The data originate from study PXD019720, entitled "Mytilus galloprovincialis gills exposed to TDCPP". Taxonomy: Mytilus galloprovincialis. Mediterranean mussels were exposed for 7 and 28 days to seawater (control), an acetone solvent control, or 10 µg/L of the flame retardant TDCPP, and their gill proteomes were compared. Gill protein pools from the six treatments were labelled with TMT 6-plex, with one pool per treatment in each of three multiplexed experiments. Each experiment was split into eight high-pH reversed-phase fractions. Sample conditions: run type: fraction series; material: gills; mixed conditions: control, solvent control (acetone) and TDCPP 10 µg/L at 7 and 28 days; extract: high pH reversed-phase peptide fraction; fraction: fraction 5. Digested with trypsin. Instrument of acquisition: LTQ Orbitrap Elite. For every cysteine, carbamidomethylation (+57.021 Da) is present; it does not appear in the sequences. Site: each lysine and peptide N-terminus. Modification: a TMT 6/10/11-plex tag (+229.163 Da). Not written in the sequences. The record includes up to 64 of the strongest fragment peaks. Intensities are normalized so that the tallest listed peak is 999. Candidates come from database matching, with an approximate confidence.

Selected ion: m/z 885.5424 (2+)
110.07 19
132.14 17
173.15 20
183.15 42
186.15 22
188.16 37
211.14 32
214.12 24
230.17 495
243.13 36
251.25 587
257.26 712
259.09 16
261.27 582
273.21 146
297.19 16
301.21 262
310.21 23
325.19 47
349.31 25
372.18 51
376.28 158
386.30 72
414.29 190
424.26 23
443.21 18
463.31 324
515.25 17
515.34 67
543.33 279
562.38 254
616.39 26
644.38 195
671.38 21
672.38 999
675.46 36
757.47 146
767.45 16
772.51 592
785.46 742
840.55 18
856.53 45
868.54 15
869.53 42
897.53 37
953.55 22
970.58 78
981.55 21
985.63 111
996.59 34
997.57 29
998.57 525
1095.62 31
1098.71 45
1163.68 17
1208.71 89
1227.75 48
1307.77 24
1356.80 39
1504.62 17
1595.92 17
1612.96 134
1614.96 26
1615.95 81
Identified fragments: 376.28 = y1 +K | 463.31 = y2 +S | 562.38 = y3 +V | 675.46 = y4 +I | 772.51 = y5 +P | 985.63 = y7 +VN | 1098.71 = y8 +I | 1227.75 = y9 +E | 1356.80 = y10 +E | 301.21 = b1 +A | 414.29 = b2 +L | 543.33 = b3 +E | 672.38 = b4 +E | 785.46 = b5 +I | 998.57 = b7 +VN | 1095.62 = b8 +P | 1208.71 = b9 +I | 1307.77 = b10 +V | 868.54 = y6-H2O | 869.53 = y6-NH3 | 767.45 = b5-H2O | 981.55 = b7-NH3 | 273.21 = a1 | 386.30 = a2 | 515.34 = a3 | 644.38 = a4 | 757.47 = a5 | 970.58 = a7 | 183.15 = int PI-CO | 211.14 = int PI | 214.12 = int VN | 243.13 = int LE | 259.09 = int EE | 310.21 = int PIV | 325.19 = int NPI | 372.18 = int LEE | 424.26 = int IVNP | 230.17 = whole tag
Leading candidate: ALEEIVNPIVSK
Posterior probability: 0.99
Modifications: only the fixed ones
Formula: C75[13C]8H142N16[15N]2O23
Mass error: -0.1 ppm
Bond coverage: 10 of 11
Protein match: Endoplasmic reticulum chaperone BIP (MGAL_10B043700, A0A8B6DZ82)
Species: Mytilus galloprovincialis